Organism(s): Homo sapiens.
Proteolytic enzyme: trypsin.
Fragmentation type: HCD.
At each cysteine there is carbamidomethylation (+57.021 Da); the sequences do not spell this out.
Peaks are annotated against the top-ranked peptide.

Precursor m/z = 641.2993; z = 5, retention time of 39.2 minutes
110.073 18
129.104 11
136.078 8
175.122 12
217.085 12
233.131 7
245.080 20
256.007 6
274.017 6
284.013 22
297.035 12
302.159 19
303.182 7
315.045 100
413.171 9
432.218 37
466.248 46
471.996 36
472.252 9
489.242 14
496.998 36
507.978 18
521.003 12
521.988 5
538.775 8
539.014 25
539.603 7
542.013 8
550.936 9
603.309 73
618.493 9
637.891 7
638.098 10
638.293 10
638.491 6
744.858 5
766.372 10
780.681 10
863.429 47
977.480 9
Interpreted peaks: 175.122 -> y1 +R | 303.182 -> y2 +Q | 466.248 -> y3 +Y | 603.309 -> y4 +H | 302.159 -> y4^2+ | 766.372 -> y5 +Y | 863.429 -> y6 +P | 432.218 -> y6^2+ | 977.480 -> y7 +N | 489.242 -> y7^2+ | 538.775 -> y8^2+ +V | 217.085 -> DE-CO internal | 245.080 -> DE internal | 110.073 -> imm(H) | 136.078 -> imm(Y)
Best hit: [Acetyl]-AIENCEYAFNLKKDEVCVNPYHYQR (90%)
Elemental formula: C141H208N38O44S2
Theoretical neutral mass: 3201.4648 Da
Precursor mass error: -1.5 ppm
Share of listed intensity explained: 46%
Bonds covered: 8 of 24
Protein match: Mothers against decapentaplegic homolog 2 (SMAD2, Q15796)
Protein positions: 145-169
Organism: Homo sapiens